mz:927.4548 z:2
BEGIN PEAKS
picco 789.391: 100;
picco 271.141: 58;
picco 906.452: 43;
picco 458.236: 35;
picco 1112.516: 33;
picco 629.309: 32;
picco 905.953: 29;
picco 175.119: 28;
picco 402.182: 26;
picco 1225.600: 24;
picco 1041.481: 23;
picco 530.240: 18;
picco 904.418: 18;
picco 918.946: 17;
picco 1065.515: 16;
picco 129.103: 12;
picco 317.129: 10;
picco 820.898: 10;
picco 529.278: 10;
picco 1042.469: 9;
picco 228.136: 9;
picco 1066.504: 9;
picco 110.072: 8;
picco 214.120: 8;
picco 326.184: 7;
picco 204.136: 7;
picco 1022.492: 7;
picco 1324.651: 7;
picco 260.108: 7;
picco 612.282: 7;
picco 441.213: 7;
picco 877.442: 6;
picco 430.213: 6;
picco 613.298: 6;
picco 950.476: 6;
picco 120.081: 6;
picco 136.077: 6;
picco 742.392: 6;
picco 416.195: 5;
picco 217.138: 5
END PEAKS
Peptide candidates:
* (+43.01)-GLGMQVIAHDPYAPADR, probability 85%
* anything else, probability 15%
Mods: carbamylation on the N-terminus | Elemental formula: C80H124N24O25S | Intensity explained: 78% | Bond coverage: 13 of 16 | Protein match: D-3-phosphoglycerate dehydrogenase (AXG93_1333s1150, A0A176WQX5) | Organism: Marchantia polymorpha | Measured neutral mass: 1852.895 Da
Assigned peaks:
BEGIN PEAKS
picco 789.391: 100 [y7];
picco 271.141: 58 [b3];
picco 906.452: 43 [n/a];
picco 458.236: 35 [y4];
picco 1112.516: 33 [y10];
picco 629.309: 32 [b6];
picco 905.953: 29 [n/a];
picco 175.119: 28 [y1];
picco 402.182: 26 [b4];
picco 1225.600: 24 [y11];
picco 1041.481: 23 [y9];
picco 530.240: 18 [b5];
picco 904.418: 18 [y8];
picco 918.946: 17 [prec-NH3++];
picco 1065.515: 16 [b10];
picco 129.103: 12 [n/a];
picco 317.129: 10 [int GMQ];
picco 820.898: 10 [y15++];
picco 529.278: 10 [y5];
picco 1042.469: 9 [n/a];
picco 228.136: 9 [int QV];
picco 1066.504: 9 [n/a];
picco 110.072: 8 [imm. H];
picco 214.120: 8 [b2];
picco 326.184: 7 [n/a];
picco 204.136: 7 [n/a];
picco 1022.492: 7 [n/a];
picco 1324.651: 7 [n/a];
picco 260.108: 7 [int MQ];
picco 612.282: 7 [b6-NH3];
picco 441.213: 7 [y4-NH3];
picco 877.442: 6 [y16++];
picco 430.213: 6 [int LGMQ];
picco 613.298: 6 [y11++];
picco 950.476: 6 [n/a];
picco 120.081: 6 [n/a];
picco 136.077: 6 [imm. Y];
picco 742.392: 6 [b7];
picco 416.195: 5 [int GMQV];
picco 217.138: 5 [n/a]
END PEAKS

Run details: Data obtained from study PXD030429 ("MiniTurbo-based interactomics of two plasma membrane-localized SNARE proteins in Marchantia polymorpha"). The sample comes from Marchantia polymorpha. The proteins were cleaved with trypsin. Mass spectrometer Q Exactive, fragmentation HCD.